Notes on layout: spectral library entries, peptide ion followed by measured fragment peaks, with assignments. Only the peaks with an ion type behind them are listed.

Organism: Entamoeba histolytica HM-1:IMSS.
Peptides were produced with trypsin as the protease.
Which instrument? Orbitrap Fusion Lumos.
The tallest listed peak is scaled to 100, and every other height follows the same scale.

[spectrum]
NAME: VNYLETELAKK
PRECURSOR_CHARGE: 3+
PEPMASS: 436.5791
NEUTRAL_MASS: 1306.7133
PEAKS
(136.076 100) <Imm-Y>
(147.113 25) <y1>
(186.124 7) <a2>
(197.092 8) <b2-NH3>
(200.140 10) <int. AK>
(213.087 5) <int. ET-H2O>
(214.119 19) <b2>
(215.139 11) <int. LE-CO>
(231.098 5) <int. ET>
(243.134 7) <int. LE>
(249.160 27) <int. YL-CO>
(250.119 30) <int. NY-CO>
(275.207 11) <y2>
(277.154 7) <int. YL>
(278.114 9) <int. NY>
(346.245 9) <y3>
(377.182 6) <b3>
(391.198 6) <int. NYL>
(400.730 6) <y7-H2O^2+>
(409.734 4) <y7^2+>
(459.330 11) <y4>
(466.277 5) <y8^2+>
(588.371 6) <y5>
(689.418 21) <y6>
(800.453 11) <y7-H2O>
(818.461 35) <y7>
(931.545 22) <y8>
Estimated probability: 99%

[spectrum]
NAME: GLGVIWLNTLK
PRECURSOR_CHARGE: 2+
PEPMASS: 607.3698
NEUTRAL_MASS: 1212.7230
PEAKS
(129.102 80) <y1-H2O>
(130.086 11) <y1-NH3>
(143.118 100) <a2>
(147.113 20) <y1>
(157.097 6) <int. GV>
(159.092 13) <Imm-W>
(171.113 49) <b2>
(216.098 10) <int. NT>
(228.134 97) <b3>
(260.197 10) <y2>
(270.182 6) <int. LGV>
(272.176 8) <int. IW-CO>
(299.208 55) <a4>
(300.171 21) <int. IW>
(311.171 11) <int. LNT-H2O>
(327.203 28) <b4>
(329.183 9) <int. LNT>
(361.245 16) <y3>
(444.272 6) <y7^2+>
(456.261 7) <int. GVIW>
(475.287 23) <y4>
(515.261 8) <int. WLNT>
(588.372 43) <y5>
(774.450 96) <y6>
(870.512 6) <y7-NH3>
(887.535 92) <y7>
(1043.624 33) <y9>
Estimated probability: 99%

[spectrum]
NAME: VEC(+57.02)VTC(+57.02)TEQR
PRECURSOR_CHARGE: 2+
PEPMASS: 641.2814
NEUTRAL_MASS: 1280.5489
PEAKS
(133.043 27) <Imm-C(cam)>
(175.119 10) <y1>
(201.123 36) <a2>
(229.118 25) <b2>
(232.111 25) <int. C(+57.02)V-CO>
(260.106 8) <int. C(+57.02)V>
(262.087 3) <int. TC(+57.02)>
(272.071 6) <int. EC(+57.02)-H2O>
(286.150 2) <y2-NH3>
(290.081 7) <int. EC(+57.02)>
(303.178 14) <y2>
(361.154 9) <a3>
(371.139 3) <b3-H2O>
(389.149 28) <b3>
(432.221 3) <y3>
(518.222 4) <y8-H2O^2+>
(527.227 2) <y8^2+>
(533.267 14) <y4>
(693.298 29) <y5>
(776.336 3) <y6-H2O>
(777.325 3) <y6-NH3>
(794.345 100) <y6>
(893.410 37) <y7>
(1035.441 2) <y8-H2O>
(1053.443 50) <y8>
(1164.474 3) <y9-H2O>
(1182.482 6) <y9>
Estimated probability: 99%

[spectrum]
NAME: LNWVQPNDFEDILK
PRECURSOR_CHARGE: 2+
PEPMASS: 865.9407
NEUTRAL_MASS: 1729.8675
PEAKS
(159.092 82) <Imm-W>
(199.181 6) <int. IL-CO>
(200.140 6) <a2>
(211.108 9) <b2-NH3>
(227.175 5) <int. IL>
(228.134 69) <b2>
(258.160 17) <int. WV-CO>
(260.197 10) <y2>
(273.135 7) <int. NW-CO>
(286.155 12) <int. WV>
(301.130 10) <int. NW>
(327.130 7) <int. PND>
(373.281 9) <y3>
(397.186 10) <b3-NH3>
(400.197 9) <int. NWV>
(414.214 62) <b3>
(488.308 10) <y4>
(496.254 5) <b4-NH3>
(513.282 8) <b4>
(600.798 5) <y10-H2O^2+>
(603.240 7) <int. PNDFE>
(617.349 6) <y5>
(718.267 24) <int. PNDFED>
(764.419 13) <y6>
(1073.511 6) <y9-NH3>
(1090.540 100) <y9>
(1200.588 14) <y10-H2O>
(1201.577 41) <y10-NH3>
(1218.603 10) <y10>
(1317.673 17) <y11>
Estimated probability: 99%